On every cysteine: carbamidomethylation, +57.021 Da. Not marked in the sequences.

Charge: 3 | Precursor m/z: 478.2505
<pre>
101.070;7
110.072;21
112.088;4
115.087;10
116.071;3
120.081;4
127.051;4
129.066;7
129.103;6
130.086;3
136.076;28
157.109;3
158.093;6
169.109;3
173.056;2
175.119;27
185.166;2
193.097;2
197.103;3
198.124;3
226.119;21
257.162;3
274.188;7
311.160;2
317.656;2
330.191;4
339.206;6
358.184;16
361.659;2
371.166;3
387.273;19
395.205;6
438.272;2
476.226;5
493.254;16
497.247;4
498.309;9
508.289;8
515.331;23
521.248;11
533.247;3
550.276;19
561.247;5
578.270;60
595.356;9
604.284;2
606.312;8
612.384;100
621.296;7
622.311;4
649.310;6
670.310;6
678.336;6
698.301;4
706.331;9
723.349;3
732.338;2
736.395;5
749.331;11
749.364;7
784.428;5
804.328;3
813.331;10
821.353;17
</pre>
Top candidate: RGSGYGAGDPQLVR
Match probability: 99%
Other contenders: none found
Elemental formula: C60H97N21O20
Calculated mass: 1431.7219 Da
Mass error: +5.4 ppm
Intensity explained: 75%
Measured neutral mass: 1431.730 Da
Stretches of unproven order: R1-G4
Fragment matches:
612.384  y5
578.270  b6
136.076  imm(Y)
175.119  y1
515.331  y4
226.119  internal-PQ
550.276  a6
387.273  y3
821.353  b9
493.254  a5
358.184  b4
521.248  b5
595.356  y5-NH3
706.331  b8
498.309  y4-NH3
101.070  imm(Q)
129.066  internal-GA
621.296  b13-NH3++
274.188  y2
339.206  internal-PQL
649.310  b7
158.093  y1-NH3
678.336  a8
561.247  b6-NH3
784.428  y7
330.191  a4
112.088  imm(R-NH3)
257.162  y2-NH3
804.328  b9-NH3
197.103  b2-NH3
157.109  y1-H2O
198.124  internal-PQ-CO
173.056  internal-GD
438.272  internal-PQLV
Likely co-fragmented peptide: M[Oxidation]RQEHDLLGYR, 3+, precursor 478.57. Ions: y3 395.205, y4 508.289, b5 698.301, y6 736.395, b6 813.331

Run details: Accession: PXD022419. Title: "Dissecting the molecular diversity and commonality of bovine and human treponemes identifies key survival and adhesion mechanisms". The sample: material: cell pellet. Digestion was done with trypsin. Mass spectrometer used: Q Exactive.